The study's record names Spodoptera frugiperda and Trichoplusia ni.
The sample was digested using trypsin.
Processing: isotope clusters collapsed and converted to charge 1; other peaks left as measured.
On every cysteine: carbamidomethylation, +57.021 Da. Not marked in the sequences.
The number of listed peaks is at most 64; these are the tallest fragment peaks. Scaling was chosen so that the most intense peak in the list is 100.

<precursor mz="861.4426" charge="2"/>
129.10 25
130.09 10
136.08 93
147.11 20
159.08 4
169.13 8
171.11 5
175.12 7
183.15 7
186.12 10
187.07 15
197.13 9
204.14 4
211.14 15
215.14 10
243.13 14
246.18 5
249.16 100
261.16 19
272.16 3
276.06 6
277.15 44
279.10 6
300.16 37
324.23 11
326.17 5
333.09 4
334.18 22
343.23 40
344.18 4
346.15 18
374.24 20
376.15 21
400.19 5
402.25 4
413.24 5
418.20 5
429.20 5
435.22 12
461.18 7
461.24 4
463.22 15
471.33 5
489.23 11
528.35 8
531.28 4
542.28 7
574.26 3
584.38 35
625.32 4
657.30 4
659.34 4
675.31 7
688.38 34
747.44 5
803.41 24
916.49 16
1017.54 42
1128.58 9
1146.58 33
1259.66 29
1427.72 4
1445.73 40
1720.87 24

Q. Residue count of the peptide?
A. The peptide has 15 residues.

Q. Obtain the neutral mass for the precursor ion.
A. 1720.871 Da, where the mass equals 2 times (m/z − 1.00728).

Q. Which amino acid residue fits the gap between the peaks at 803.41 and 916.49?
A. The gap equals 113.08 and corresponds to leucine or isoleucine (L/I), which has a residue mass of 113.08.

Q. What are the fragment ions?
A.
| m/z | ion |
|---|---|
| 129.10 | y1-H2O |
| 130.09 | y1-NH3 |
| 136.08 | Imm-Y |
| 147.11 | y1 |
| 159.08 | int. GE-CO |
| 169.13 | int. PV-CO |
| 171.11 | int. LG |
| 186.12 | int. GK |
| 187.07 | int. GE |
| 197.13 | int. PV |
| 215.14 | int. TL |
| 243.13 | int. EL |
| 246.18 | y2 |
| 249.16 | a2 |
| 276.06 | int. DC |
| 277.15 | b2 |
| 300.16 | int. LGE |
| 326.17 | int. LET-H2O |
| 333.09 | int. DCG |
| 334.18 | b3 |
| 343.23 | y3 |
| 344.18 | int. LET |
| 346.15 | int. CGK |
| 413.24 | int. LGEL |
| 429.20 | int. GELE |
| 435.22 | a4 |
| 461.18 | int. DCGK |
| 463.22 | b4 |
| 471.33 | y4 |
| 528.35 | y5 |
| 688.38 | y6 |
| 803.41 | y7 |
| 916.49 | y8 |
| 1017.54 | y9 |
| 1128.58 | y10-H2O |
| 1146.58 | y10 |
| 1259.66 | y11 |
| 1427.72 | y13-H2O |
| 1445.73 | y13 |

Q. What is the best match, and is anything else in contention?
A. YLGELETLDCGKPVK
Estimated probability: 98%

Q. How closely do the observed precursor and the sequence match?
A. Calc. m/z 861.4426, error 0.0 ppm.

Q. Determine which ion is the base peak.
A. The ion observed at m/z 249.16 is a2. It represents the first 2 residues (YL), charge 1+, minus CO.